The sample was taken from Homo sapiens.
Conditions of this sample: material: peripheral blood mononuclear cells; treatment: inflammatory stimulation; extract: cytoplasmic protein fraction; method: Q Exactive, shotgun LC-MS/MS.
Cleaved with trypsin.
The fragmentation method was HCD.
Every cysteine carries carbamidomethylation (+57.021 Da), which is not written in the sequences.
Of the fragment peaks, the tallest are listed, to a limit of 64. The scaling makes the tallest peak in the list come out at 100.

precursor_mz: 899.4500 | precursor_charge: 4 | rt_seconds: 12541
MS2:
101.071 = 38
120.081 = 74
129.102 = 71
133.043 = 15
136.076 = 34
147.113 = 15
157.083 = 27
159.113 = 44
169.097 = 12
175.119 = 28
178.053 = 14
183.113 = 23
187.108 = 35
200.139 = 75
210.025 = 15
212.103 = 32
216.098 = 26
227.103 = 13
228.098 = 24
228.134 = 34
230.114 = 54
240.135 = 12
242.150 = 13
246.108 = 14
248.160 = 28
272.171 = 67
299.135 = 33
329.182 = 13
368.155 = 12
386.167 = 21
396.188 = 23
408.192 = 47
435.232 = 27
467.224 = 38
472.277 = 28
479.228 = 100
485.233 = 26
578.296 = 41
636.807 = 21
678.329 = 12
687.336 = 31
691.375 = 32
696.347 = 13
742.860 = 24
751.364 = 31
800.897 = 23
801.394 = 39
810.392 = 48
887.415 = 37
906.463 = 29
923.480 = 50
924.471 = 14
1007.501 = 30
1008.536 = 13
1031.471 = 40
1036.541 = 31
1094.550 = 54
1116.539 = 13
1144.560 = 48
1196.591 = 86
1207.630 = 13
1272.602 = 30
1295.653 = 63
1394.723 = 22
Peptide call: SVAQRTEDSGLQTQVIAAATQ[+0.9840]CALSTSQLVACTK
Chance of being right: 0.50
Close rivals: SVAQRTEDSGLQTQVIAAATQCALSTSQLVACTK via the M+1 peak, probability 0.45
Protein: Talin-1 (TLN1, Q9Y490); Location: 688-721
Annotation under the best match: immonium Q (101.07); y1-H2O (129.10); immonium C(cam) (133.04); y1 (147.11); a2 (159.11); b2-H2O (169.10); b2 (187.11); b3-H2O (240.14); y2 (248.16); internal TQV (329.18); y3 (408.19); y4 (479.23); y5 (578.30); b12++ (636.81); b13-H2O++ (678.33); b13++ (687.34); y6 (691.38); b14-NH3++ (742.86); b14++ (751.36); b15++ (800.90); b15++ 13C (801.39); b8 (887.42); y8 (906.46); b10 (1031.47); y10 (1094.55); b11 (1144.56); y11 (1207.63); b12 (1272.60)